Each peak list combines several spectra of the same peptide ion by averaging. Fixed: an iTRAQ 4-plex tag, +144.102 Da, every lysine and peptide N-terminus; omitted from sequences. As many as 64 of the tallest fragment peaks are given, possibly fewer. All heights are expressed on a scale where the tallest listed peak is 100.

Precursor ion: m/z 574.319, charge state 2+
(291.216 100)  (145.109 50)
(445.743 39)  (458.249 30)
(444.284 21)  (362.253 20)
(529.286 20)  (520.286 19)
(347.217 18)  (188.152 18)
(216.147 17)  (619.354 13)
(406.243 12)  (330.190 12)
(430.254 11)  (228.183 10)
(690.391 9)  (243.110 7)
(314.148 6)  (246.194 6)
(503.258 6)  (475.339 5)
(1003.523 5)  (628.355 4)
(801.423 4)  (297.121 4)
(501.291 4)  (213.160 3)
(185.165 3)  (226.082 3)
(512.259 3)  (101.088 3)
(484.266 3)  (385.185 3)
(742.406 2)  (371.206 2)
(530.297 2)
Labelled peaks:
- tag ion, 145.109
- a1+, 188.152
- b1+, 216.147
- internal-NQ, 243.110
- y1+, 291.216
- internal-NQA, 314.148
- b2+, 330.190
- y2+, 406.243
- a3+, 430.254
- b3+, 458.249
- a4+, 501.291
- y3-NH3+, 503.258
- b4-NH3+, 512.259
- y3+, 520.286
- b4+, 529.286
- b4+ 13C, 530.297
- y4+, 619.354
- b5+, 628.355
- y5+, 690.391
- b6+, 742.406
- y6-NH3+, 801.423
Sequence: ANQAVNDK, secure, 99%
Formula: C42[13C]6H82N14[15N]2O16 | Monoisotopic mass: 1146.6237 Da | Intensity explained: 70% | Bond coverage: 7 of 7 | Stretches of unproven order: none

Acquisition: Source organism: Arabidopsis thaliana. Fragmentation mode: HCD.